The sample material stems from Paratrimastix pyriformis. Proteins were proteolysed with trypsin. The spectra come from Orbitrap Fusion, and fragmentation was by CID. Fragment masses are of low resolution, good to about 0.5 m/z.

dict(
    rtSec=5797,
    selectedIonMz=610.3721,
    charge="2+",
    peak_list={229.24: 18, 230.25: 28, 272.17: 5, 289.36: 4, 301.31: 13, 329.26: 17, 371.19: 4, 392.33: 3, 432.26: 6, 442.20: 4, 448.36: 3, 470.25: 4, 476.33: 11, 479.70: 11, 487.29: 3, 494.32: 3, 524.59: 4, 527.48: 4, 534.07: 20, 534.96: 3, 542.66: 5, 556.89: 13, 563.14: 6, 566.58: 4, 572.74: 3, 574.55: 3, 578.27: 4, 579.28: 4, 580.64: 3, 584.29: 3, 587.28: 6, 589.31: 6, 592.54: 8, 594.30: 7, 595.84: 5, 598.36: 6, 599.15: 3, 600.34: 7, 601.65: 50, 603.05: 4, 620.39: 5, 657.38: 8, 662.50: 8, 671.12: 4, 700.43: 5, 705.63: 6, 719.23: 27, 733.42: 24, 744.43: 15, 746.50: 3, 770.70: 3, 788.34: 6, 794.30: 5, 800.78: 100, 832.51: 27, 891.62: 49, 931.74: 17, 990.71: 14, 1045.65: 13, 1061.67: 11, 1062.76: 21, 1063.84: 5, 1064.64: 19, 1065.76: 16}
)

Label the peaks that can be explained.
487.29 -> y4 | 600.34 -> y5 +I | 657.38 -> y6 +G | 744.43 -> y7 +S | 891.62 -> y8 +F | 329.26 -> b1 +[+229.1629]-V | 476.33 -> b2 +F | 620.39 -> b4 +SG | 733.42 -> b5 +I | 832.51 -> b6 +V | 931.74 -> b7 +V | 1045.65 -> b8 +N | 272.17 -> y2-NH3 | 371.19 -> y3-NH3 | 470.25 -> y4-NH3 | 301.31 -> a1 | 448.36 -> a2 | 601.65 -> precursor-H2O^2+

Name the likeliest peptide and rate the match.
  [+229.1629]-VFSGIVVNR	firm, 99%

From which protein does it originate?
Uncharacterized protein (PAPYR_4690, A0ABQ8UJJ0), residues 520 to 528.

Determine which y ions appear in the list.
y4, y5, y6, y7 and y8.